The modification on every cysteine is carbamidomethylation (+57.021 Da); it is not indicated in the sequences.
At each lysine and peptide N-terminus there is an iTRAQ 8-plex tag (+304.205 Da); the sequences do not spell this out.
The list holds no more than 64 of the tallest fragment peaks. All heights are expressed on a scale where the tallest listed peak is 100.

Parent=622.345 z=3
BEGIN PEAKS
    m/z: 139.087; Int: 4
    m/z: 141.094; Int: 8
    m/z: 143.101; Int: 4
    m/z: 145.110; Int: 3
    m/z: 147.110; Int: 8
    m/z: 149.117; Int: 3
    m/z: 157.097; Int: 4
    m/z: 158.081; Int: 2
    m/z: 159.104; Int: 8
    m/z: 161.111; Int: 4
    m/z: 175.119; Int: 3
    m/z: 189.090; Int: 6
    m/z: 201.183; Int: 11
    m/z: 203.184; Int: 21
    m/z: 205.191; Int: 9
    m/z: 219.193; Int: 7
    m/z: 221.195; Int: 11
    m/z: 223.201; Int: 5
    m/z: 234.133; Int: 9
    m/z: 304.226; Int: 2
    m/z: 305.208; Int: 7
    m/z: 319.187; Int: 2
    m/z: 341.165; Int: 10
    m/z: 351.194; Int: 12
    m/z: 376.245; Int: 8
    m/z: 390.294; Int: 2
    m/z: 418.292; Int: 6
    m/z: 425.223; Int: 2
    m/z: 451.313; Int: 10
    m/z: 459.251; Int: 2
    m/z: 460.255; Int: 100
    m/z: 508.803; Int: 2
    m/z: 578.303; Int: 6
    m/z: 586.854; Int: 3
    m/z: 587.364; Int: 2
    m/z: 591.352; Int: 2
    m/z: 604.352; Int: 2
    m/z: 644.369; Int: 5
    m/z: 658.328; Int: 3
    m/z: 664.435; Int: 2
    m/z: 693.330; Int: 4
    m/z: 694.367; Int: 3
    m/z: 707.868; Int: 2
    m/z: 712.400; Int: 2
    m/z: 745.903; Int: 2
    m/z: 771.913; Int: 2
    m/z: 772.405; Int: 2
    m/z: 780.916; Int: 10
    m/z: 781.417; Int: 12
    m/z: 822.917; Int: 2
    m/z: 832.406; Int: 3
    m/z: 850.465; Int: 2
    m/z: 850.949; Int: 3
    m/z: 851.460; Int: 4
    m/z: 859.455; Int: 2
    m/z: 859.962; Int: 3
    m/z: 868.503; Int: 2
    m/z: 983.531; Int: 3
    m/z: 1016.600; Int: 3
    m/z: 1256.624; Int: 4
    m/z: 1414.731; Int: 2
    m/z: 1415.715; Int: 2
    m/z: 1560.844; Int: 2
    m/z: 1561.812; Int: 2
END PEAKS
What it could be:
- ASN(deam)DRPPSAGGVK (more likely than not, 75%)
- something unlisted (less likely, 25%)
Assignments:
BEGIN PEAKS
    m/z: 139.087; Int: 4 = ?
    m/z: 141.094; Int: 8 = ?
    m/z: 143.101; Int: 4 = ?
    m/z: 145.110; Int: 3 = ?
    m/z: 147.110; Int: 8 = ?
    m/z: 149.117; Int: 3 = ?
    m/z: 157.097; Int: 4 = ?
    m/z: 158.081; Int: 2 = ?
    m/z: 159.104; Int: 8 = ?
    m/z: 161.111; Int: 4 = ?
    m/z: 175.119; Int: 3 = ?
    m/z: 189.090; Int: 6 = ?
    m/z: 201.183; Int: 11 = ?
    m/z: 203.184; Int: 21 = ?
    m/z: 205.191; Int: 9 = ?
    m/z: 219.193; Int: 7 = ?
    m/z: 221.195; Int: 11 = ?
    m/z: 223.201; Int: 5 = ?
    m/z: 234.133; Int: 9 = ?
    m/z: 304.226; Int: 2 = ?
    m/z: 305.208; Int: 7 = ?
    m/z: 319.187; Int: 2 = ?
    m/z: 341.165; Int: 10 = ?
    m/z: 351.194; Int: 12 = ?
    m/z: 376.245; Int: 8 = b1
    m/z: 390.294; Int: 2 = ?
    m/z: 418.292; Int: 6 = ?
    m/z: 425.223; Int: 2 = b5++
    m/z: 451.313; Int: 10 = y1
    m/z: 459.251; Int: 2 = ?
    m/z: 460.255; Int: 100 = ?
    m/z: 508.803; Int: 2 = y8++
    m/z: 578.303; Int: 6 = b3
    m/z: 586.854; Int: 3 = y9++
    m/z: 587.364; Int: 2 = ?
    m/z: 591.352; Int: 2 = ?
    m/z: 604.352; Int: 2 = ?
    m/z: 644.369; Int: 5 = y10++
    m/z: 658.328; Int: 3 = b11++
    m/z: 664.435; Int: 2 = y4
    m/z: 693.330; Int: 4 = b4
    m/z: 694.367; Int: 3 = ?
    m/z: 707.868; Int: 2 = b12++
    m/z: 712.400; Int: 2 = ?
    m/z: 745.903; Int: 2 = ?
    m/z: 771.913; Int: 2 = ?
    m/z: 772.405; Int: 2 = ?
    m/z: 780.916; Int: 10 = ?
    m/z: 781.417; Int: 12 = ?
    m/z: 822.917; Int: 2 = ?
    m/z: 832.406; Int: 3 = b5-NH3
    m/z: 850.465; Int: 2 = ?
    m/z: 850.949; Int: 3 = ?
    m/z: 851.460; Int: 4 = ?
    m/z: 859.455; Int: 2 = ?
    m/z: 859.962; Int: 3 = ?
    m/z: 868.503; Int: 2 = ?
    m/z: 983.531; Int: 3 = ?
    m/z: 1016.600; Int: 3 = y8
    m/z: 1256.624; Int: 4 = ?
    m/z: 1414.731; Int: 2 = b12
    m/z: 1415.715; Int: 2 = ?
    m/z: 1560.844; Int: 2 = ?
    m/z: 1561.812; Int: 2 = ?
END PEAKS

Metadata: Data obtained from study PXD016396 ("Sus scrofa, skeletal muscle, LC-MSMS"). This sample is of Sus scrofa domesticus origin. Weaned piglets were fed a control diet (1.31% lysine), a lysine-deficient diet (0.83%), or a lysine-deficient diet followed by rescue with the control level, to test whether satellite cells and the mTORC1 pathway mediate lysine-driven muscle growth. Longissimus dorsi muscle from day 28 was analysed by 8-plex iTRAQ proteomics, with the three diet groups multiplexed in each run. Conditions of this sample: run type: fraction series; strain: Duroc x Landrace x Large White crossbred; material: longissimus dorsi skeletal muscle; multiplexed diets: control (1.31% lysine), lysine deficiency (0.83% lysine), lysine rescue, pooled reference; fraction: 8. Cleavage enzyme: trypsin. The measurements used Orbitrap Fusion as the mass spectrometer and HCD for fragmentation.